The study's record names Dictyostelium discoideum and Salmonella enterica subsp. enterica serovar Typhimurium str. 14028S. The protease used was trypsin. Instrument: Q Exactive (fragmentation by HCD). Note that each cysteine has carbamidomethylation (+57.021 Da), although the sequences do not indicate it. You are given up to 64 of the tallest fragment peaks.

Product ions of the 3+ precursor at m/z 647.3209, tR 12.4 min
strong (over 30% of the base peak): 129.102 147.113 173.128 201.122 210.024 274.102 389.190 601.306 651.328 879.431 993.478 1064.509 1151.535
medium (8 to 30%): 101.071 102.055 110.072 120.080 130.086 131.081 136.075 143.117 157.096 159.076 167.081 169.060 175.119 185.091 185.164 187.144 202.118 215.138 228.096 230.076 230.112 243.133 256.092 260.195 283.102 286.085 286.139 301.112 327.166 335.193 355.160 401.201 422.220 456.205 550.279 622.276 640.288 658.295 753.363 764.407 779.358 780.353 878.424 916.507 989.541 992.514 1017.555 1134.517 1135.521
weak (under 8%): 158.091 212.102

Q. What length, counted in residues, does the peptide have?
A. 19 residues in total.

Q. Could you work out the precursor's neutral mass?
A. M = (m/z − 1.00728) × 3 = 1938.941 Da.

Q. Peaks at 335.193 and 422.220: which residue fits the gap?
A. Peak-to-peak difference 87.027; matches serine (S), residue mass 87.032.

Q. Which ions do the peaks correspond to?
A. 147.113 [y1 +K], 335.193 [y3 +ST], 422.220 [y4 +S], 550.279 [y5 +Q], 651.328 [y6 +T], 764.407 [y7 +I], 879.431 [y8 +D], 993.478 [y9 +N], 1064.509 [y10 +A], 1151.535 [y11 +S], 274.102 [b3 +DGT], 129.102 [y1-H2O], 130.086 [y1-NH3], 1134.517 [y11-NH3], 256.092 [b3-H2O], 355.160 [b4-H2O], 456.205 [b5-H2O], 658.295 [b7-H2O], 301.112 [int. AND], 101.071 [Q immonium], 1135.521 [y11-NH3 iso1]

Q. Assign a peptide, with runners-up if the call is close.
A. DGTVTTTISANDITQSSTK
Conf.: 0.99
Other contenders: n/a

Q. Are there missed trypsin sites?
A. No.